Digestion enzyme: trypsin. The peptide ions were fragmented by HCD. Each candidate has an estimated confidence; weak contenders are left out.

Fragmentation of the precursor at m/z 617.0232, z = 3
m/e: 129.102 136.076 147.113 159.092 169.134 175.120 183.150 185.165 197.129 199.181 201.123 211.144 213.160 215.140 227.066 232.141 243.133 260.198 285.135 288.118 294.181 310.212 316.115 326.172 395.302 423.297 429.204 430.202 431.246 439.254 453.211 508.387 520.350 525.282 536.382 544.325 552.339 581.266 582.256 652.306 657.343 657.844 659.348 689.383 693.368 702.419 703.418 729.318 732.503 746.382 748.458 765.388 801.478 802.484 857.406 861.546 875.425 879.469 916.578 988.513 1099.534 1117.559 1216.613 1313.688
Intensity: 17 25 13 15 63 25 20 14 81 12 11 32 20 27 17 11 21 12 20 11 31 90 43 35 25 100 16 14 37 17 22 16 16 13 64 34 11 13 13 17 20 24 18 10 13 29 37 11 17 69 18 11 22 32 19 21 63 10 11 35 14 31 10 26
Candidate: LPVLLPVELESDIHFK
Confidence: 98%
Monoisotopic mass: 1848.0397 Da
Mass error: +4.4 ppm
Cleavages seen: 14 of 15
Order not fixed by the main ion series: L1-P2
Fragment assignments: 129.102 y1-H2O, 147.113 y1, 169.134 internal PV-CO, 183.150 a2, 185.165 internal VL-CO, 197.129 internal PV, 211.144 b2, 213.160 internal VL, 215.140 internal EL-CO, 243.133 internal EL, 285.135 internal HF, 294.181 y2, 310.212 b3, 326.172 internal PVE, 395.302 a4, 423.297 b4, 431.246 y3, 439.254 internal LPVE, 453.211 internal SDIH, 508.387 a5, 520.350 internal PVLLP, 536.382 b5, 544.325 y4, 657.343 y11^2+, 657.844 y11^2+ isotope, 659.348 y5, 732.503 b7, 746.382 y6, 861.546 b8, 875.425 y7, 988.513 y8, 1099.534 y9-H2O, 1117.559 y9, 1216.613 y10, 1313.688 y11